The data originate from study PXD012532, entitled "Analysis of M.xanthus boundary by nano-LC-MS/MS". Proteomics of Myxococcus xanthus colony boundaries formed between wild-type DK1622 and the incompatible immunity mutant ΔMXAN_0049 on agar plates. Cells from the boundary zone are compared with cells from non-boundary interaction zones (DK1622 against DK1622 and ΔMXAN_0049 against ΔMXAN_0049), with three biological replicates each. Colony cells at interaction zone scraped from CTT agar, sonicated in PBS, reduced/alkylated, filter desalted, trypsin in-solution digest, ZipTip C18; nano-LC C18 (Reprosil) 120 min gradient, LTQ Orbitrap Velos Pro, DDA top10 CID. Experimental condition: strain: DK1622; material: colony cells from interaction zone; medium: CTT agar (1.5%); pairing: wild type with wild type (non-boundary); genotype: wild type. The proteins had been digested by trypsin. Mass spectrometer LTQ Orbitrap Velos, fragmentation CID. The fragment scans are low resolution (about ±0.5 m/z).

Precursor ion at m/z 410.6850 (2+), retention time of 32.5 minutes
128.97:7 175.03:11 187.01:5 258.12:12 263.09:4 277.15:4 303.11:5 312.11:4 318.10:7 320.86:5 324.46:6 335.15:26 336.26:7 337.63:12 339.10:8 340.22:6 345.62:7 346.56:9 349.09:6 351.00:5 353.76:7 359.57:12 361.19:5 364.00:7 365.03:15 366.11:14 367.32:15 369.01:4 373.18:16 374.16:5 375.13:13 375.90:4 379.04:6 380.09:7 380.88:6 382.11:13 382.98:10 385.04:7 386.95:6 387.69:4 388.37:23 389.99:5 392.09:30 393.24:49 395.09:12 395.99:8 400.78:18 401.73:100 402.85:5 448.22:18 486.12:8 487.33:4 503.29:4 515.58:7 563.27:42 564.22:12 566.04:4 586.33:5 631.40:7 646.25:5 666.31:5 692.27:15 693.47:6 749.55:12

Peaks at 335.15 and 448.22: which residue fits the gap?
It works out to 113.07, which fits leucine or isoleucine (L/I) (residue mass 113.08).

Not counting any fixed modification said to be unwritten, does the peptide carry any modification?
Yes, the following: carbamidomethylation on C6.

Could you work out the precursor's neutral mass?
819.355 Da = 2 × (m/z − 1.00728).

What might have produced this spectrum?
{"AGEDLC(cam)R": "99%"}

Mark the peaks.
y_1+ at 175.03 | b_3+ at 258.12 | y_2-NH3+ at 318.10 | y_2+ at 335.15 | y_5++ at 346.56 | b_4+ at 373.18 | b_4+ isotope at 374.16 | y_6++ at 375.13 | p-H2O++ at 401.73 | y_3+ at 448.22 | y_4+ at 563.27 | y_4+ isotope at 564.22 | b_6+ at 646.25 | y_5+ at 692.27

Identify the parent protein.
Group II decarboxylase family protein (MXAN_5012, Q1D2F6), residues 141 to 147.

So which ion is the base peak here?
The peak at m/z 401.73 belongs to p-H2O++, i.e. the whole peptide after loss of water.

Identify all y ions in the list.
y1, y2, y3, y4, y5 and y6.

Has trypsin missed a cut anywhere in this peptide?
No missed sites.